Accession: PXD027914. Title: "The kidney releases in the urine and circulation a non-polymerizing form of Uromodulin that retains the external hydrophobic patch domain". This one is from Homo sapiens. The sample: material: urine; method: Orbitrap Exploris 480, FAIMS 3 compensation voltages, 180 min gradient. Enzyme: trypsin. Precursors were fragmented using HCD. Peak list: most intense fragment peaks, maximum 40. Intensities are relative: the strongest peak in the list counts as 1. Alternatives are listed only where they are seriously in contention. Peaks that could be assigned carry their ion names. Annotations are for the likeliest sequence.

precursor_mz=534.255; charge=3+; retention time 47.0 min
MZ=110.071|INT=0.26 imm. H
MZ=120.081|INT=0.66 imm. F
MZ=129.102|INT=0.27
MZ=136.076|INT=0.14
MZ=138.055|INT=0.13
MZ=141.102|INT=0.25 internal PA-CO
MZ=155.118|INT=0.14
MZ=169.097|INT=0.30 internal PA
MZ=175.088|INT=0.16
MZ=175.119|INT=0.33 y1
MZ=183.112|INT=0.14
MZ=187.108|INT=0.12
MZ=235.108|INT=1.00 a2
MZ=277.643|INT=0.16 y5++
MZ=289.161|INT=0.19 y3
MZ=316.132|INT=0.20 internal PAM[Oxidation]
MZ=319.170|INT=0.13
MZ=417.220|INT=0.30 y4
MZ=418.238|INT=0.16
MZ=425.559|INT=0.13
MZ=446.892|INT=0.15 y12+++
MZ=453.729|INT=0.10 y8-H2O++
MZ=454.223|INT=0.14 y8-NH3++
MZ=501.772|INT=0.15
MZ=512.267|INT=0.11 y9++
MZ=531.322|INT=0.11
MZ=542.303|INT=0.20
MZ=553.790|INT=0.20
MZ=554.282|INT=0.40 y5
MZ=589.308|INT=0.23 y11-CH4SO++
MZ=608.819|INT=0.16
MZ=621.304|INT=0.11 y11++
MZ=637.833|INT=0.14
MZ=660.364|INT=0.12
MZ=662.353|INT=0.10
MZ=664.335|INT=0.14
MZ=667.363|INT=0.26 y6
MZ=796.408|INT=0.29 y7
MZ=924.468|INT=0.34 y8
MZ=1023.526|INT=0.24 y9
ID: DFPAM[Oxidation]VQELHQGGR (very high, 99%)
Chemical formula: C68H105N21O22S | Monoisotopic mass: 1599.7464 Da | Share of listed intensity explained: 68% | Cleavages seen: 10 of 13 | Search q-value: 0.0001 | Stretches of unproven order: D1-F2, A4-M5